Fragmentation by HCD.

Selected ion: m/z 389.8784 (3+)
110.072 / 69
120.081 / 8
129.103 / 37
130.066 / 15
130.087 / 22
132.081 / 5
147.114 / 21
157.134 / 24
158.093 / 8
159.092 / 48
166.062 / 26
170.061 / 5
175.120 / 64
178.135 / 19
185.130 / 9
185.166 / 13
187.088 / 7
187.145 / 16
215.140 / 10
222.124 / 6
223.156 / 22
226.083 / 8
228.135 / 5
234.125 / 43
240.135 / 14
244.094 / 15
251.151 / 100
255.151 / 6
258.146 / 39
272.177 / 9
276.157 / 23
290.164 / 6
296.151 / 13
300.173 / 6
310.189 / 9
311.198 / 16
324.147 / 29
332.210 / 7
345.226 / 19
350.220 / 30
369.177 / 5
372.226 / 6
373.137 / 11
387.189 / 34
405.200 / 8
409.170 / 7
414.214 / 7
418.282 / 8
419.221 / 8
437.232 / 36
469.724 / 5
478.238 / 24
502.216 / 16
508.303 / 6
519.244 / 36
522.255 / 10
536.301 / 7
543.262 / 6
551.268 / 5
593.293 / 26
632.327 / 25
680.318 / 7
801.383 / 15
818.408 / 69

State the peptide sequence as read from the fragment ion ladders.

The neutral mass is 1166.613 Da for the 3+ precursor at m/z 389.8784.

y series, read from the C-terminus, beginning at water plus a proton (19.018):
y1 147.114: +128.096 = K
y2 276.157: +129.043 = E
y3 405.200: +129.043 = E
y4 519.244: +114.044 = N
y5 632.327: +113.083 = L/I
y6 818.408: +186.081 = W
Last y ion to MH+: 349.21 = residues not identified by this step

b ladder, read from the N-terminal end, beginning with a proton (1.007):
b? 350.220: +349.213 = residues not identified by this step
b? 536.301: +186.081 = W

What the steps support is <gap 349.213>WLNEEK; they leave the rest open. Leu and Ile weigh the same, so both are written L.

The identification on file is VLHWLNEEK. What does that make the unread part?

The gap of 349.213 is VLH, calculated 349.211.
Whole peptide: calculated 1166.608 Da, measured 1166.613.

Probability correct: 0.99
Ion assignments:
  147.114 y1+
  276.157 y2+
  405.200 y3+
  519.244 y4+
  632.327 y5+
  818.408 y6+
  478.238 y7++
  350.220 b3+
  536.301 b4+
  129.103 y1-H2O+
  130.087 y1-NH3+
  258.146 y2-H2O+
  387.189 y3-H2O+
  502.216 y4-NH3+
  801.383 y6-NH3+
  469.724 y7-NH3++
  332.210 b3-H2O+
  185.166 a2+
  508.303 a4+
  223.156 int LH-CO
  226.083 int NE-H2O
  228.135 int LN
  244.094 int NE
  251.151 int LH
  272.177 int WL-CO
  296.151 int HW-CO
  300.173 int WL
  324.147 int HW
  373.137 int NEE
  414.214 int WLN
  437.232 int LHW
  543.262 int WLNE
  110.072 Imm-H
  159.092 Imm-W